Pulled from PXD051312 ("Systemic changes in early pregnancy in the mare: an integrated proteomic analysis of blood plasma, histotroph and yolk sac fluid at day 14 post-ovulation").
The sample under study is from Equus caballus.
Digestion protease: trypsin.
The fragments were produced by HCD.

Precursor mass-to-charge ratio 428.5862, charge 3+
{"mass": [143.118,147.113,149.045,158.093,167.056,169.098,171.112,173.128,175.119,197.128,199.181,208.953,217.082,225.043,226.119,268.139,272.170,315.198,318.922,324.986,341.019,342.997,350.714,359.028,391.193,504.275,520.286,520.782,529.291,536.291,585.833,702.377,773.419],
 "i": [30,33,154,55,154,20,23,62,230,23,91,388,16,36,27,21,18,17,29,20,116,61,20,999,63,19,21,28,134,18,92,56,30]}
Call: LLQRAPTISER
Probability correct: 0.99
PTMs: none
Formula: C55H98N18O17
Theoretical neutral mass: 1282.7357 Da
Precursor error: +0.8 ppm
Bond coverage: 7 of 10
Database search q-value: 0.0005
Organism: Equus caballus
Ions assigned: 158.093 y1-NH3 | 175.119 y1 | 199.181 a2 | 391.193 y3 | 504.275 y4 | 520.286 y9-H2O(2+) | 520.782 y9-NH3(2+) | 529.291 y9(2+) | 585.833 y10(2+) | 702.377 y6 | 773.419 y7